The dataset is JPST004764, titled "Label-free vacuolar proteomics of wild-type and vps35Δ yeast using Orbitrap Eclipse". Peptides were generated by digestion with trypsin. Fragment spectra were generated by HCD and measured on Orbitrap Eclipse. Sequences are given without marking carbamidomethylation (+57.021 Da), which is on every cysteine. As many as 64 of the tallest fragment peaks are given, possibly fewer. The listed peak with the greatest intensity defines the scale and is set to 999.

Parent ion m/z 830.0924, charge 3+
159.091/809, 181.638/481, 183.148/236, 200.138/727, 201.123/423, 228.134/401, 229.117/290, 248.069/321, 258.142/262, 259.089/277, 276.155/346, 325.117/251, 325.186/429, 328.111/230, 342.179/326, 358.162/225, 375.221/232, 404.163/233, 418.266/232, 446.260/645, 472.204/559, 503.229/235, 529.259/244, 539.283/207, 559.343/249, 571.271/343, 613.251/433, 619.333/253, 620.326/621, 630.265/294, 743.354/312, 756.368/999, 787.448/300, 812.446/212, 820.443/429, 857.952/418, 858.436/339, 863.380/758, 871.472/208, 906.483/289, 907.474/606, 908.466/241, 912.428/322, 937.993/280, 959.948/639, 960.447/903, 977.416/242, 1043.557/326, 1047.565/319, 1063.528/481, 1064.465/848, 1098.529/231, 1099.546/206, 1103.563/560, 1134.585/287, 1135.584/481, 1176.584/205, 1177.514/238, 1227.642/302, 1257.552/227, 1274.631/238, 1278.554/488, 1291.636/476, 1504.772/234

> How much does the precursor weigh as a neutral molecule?
First m/z − 1.00728, then × 3: 2487.255 Da.

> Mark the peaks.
{"y2": 276.155, "y3": 375.221, "y4": 446.260, "y5": 559.343, "y7": 787.448, "y9": 1063.528, "y11": 1291.636, "y13": 1504.772, "y15 2+": 857.952, "b2": 248.069, "b4": 404.163, "b5": 503.229, "y2-H2O": 258.142, "y11-CH4SO": 1227.642, "y11-NH3": 1274.631, "b8-H2O": 756.368, "int GVA": 228.134, "int PLN": 325.186, "int DLE": 358.162, "int PLNVD": 539.283}

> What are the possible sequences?
SCVGVASLPLNVDLEM[+15.9949]EVIAVEK [firm]

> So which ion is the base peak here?
What appears at m/z 756.368 is b8-H2O, namely the first 8 residues (SCVGVASL), charge 1+ after loss of water.